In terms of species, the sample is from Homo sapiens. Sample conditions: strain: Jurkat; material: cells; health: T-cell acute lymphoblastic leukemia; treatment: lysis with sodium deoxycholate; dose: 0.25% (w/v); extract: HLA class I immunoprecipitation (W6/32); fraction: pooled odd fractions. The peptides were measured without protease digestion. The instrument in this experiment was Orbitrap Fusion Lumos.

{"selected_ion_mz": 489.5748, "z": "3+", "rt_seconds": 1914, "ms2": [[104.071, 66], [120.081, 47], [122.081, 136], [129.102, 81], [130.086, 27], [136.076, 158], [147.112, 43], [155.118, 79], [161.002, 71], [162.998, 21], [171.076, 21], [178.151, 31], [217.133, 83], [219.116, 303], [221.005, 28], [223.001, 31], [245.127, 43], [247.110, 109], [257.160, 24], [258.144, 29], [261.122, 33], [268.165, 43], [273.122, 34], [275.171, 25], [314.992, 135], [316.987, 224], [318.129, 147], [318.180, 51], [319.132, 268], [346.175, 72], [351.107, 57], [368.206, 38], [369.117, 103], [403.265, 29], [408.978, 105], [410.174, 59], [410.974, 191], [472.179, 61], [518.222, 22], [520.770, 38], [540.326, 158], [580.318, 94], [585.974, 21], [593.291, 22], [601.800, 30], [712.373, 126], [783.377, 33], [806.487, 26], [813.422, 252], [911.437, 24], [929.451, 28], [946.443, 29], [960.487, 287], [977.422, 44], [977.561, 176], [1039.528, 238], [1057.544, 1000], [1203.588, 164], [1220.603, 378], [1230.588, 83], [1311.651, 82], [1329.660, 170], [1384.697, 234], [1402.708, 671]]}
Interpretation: M[Oxidation]VYPFTGDHKQK
P(correct): 99%
Modified residues: oxidation on M1 | Chemical formula: C66H99N17O19S | Calculated monoisotopic mass: 1465.7024 Da | Mass error: +0.1 ppm | Share of listed intensity explained: 51% | Bonds covered: 9 of 11 | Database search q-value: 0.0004 | Protein: ATP-citrate synthase (ACLY, P53396) | Residues: 529-540 | Order not shown by the fragments: M1-V2, G7-D8
Peak identities:
ion	m/z
imm. F	120.08
y1-H2O	129.10
y1-NH3	130.09
imm. Y	136.08
y1	147.11
PF-CO internal	217.13
a2	219.12
PF internal	245.13
b2	247.11
y2-H2O	257.16
y2-NH3	258.14
YP internal	261.12
y2	275.17
b3-CH4SO	346.18
y3	403.27
b3	410.17
PFTGD internal	518.22
y4	540.33
y10-H2O++	601.80
y6	712.37
y7	813.42
y8	960.49
y9-H2O	1039.53
y9	1057.54
y10-NH3	1203.59
y10	1220.60